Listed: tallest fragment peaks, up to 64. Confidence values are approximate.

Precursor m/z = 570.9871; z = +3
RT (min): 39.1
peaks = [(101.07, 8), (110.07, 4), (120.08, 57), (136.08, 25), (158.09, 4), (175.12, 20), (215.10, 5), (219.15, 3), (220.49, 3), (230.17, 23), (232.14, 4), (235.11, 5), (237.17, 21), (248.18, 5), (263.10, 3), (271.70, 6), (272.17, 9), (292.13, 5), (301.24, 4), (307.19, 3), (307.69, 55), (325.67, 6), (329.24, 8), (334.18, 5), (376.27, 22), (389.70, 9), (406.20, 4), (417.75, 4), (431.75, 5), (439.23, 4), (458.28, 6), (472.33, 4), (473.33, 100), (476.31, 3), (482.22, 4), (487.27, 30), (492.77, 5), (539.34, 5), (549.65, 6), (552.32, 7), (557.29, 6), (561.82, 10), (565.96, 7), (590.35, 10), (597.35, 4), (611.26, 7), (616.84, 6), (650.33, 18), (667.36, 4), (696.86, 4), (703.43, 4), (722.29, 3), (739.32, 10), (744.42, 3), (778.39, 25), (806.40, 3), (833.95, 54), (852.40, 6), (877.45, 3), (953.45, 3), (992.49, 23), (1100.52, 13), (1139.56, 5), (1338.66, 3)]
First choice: [+229.1629]-GAEYQVDFVPK[+229.1629]
Assignment confidence: 99%
Precursor mass error: +0.0 ppm
Matched intensity: 52%
Bonds covered: 8 of 10
Protein match: P-II family nitrogen regulator (DQK91_05085, A0A6P1ZKB1)
Protein positions: 48-58
Species: Oceanidesulfovibrio marinus
Order taken from the database: G1-E3
Marked peaks: 376.27 -> y1; 473.33 -> y2; 237.17 -> y2^2+; 417.75 -> y5^2+; 487.27 -> b3; 650.33 -> b4; 778.39 -> b5; 992.49 -> b7; 1139.56 -> b8; 458.28 -> y6-H2O^2+; 215.10 -> internal VD; 235.11 -> internal DF-CO; 263.10 -> internal DF; 292.13 -> internal YQ; 101.07 -> immonium Q; 120.08 -> immonium F; 136.08 -> immonium Y; 230.17 -> whole tag
Likely co-fragmented peptide: [+229.1629]-RLDFTLQEC[+57.0215]FR, charge 3, m/z 571.97; its peaks: 175.12 -> y1; 482.22 -> y3; 611.26 -> y4; 739.32 -> y5; 852.40 -> y6; 953.45 -> y7; 1100.52 -> y8

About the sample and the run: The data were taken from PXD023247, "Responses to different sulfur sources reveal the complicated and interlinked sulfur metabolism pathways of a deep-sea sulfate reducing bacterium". This sample is of Oceanidesulfovibrio marinus origin. Conditions of this sample: run type: fraction series; strain: CS1; material: cells. Digestion: trypsin. Precursors were fragmented using HCD; instrument: Q Exactive Plus.